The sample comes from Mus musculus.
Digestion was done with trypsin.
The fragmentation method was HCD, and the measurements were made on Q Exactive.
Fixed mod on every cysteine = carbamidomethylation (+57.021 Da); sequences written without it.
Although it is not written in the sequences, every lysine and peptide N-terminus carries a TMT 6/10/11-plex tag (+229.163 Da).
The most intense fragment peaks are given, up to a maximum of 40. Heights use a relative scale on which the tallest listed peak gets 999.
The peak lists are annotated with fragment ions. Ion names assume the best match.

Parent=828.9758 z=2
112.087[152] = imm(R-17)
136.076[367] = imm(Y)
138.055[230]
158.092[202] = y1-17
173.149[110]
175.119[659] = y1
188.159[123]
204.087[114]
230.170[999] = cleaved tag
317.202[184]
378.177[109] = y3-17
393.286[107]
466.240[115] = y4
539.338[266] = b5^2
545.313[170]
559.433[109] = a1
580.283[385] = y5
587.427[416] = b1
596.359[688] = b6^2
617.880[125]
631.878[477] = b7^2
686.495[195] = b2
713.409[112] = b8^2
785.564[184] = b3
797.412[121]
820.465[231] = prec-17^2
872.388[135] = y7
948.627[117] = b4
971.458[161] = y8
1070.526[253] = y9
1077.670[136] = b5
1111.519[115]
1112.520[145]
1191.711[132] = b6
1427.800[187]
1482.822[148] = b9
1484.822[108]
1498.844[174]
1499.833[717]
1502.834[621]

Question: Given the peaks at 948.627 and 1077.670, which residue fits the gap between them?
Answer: Here the gap is 129.043, a match for glutamate (E) with its residue mass of 129.043.

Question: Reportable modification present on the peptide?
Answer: None.

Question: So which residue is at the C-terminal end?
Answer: R (arginine).

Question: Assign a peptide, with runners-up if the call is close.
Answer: KVVYENAYGR
Confidence in the match: 0.99

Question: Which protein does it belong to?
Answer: Thioredoxin reductase 1, cytoplasmic (Txnrd1, Q9JMH6), residues 238 to 247.

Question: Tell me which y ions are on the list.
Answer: y1, y4, y5, y7, y8 and y9.

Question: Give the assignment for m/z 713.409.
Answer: m/z 713.409: b8^2, the first 8 residues (KVVYENAY), charge 2+.

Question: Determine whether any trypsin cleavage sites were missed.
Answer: 1, located after K1.